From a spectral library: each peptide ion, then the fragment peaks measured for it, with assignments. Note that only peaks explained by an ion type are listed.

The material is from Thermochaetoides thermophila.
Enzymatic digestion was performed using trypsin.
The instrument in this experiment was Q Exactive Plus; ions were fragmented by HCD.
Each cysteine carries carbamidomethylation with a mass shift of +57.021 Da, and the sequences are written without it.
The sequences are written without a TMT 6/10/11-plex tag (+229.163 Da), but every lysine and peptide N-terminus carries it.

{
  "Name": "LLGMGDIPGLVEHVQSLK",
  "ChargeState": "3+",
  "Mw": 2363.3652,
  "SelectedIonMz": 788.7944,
  "Mz": [110.071,155.081,209.139,230.170,237.134,267.108,268.165,315.259,343.253,366.177,367.232,376.275,456.338,470.792,489.359,496.275,513.360,535.312,576.391,584.847,633.333,644.398,686.442,687.424,701.418,704.450,718.427,774.969,781.434,782.795,803.519,816.448,830.967,894.997,901.542,929.531,938.512,940.576,946.012,946.514,955.026,1051.603,1069.618,1083.605,1168.689,1196.692,1295.758,1424.799,1435.844],
  "h": [56,12,8,34,8,10,13,6,18,8,6,54,12,18,18,11,7,6,44,6,6,7,8,14,6,96,30,10,31,6,64,100,14,11,5,92,4,27,12,17,8,6,22,26,13,19,13,28,9],
  "assignment": ["imm(H)","int PG","int HV-CO","tag ion","int HV","int EH","int IPG","a(1)+","b(1)+","int VEH","int PGLV","y(1)+","b(2)+","y(6)++","y(2)+","int PGLVE","b(3)+","y(7)++","y(3)+","y(8)++","int PGLVEH","b(4)+","y(4)-H2O+","y(4)-NH3+","b(5)+","y(4)+","y(11)++","y(12)++","b(13)++","precursor-H2O+++","y(5)+","b(6)+","b(14)++","b(15)++","a(7)+","b(7)+","b(16)++","y(6)+","y(16)-H2O++","y(16)-NH3++","y(16)++","y(7)-H2O+","y(7)+","b(9)+","y(8)+","b(10)+","b(11)+","b(12)+","y(11)+"]
}
ID confidence: very high, 99%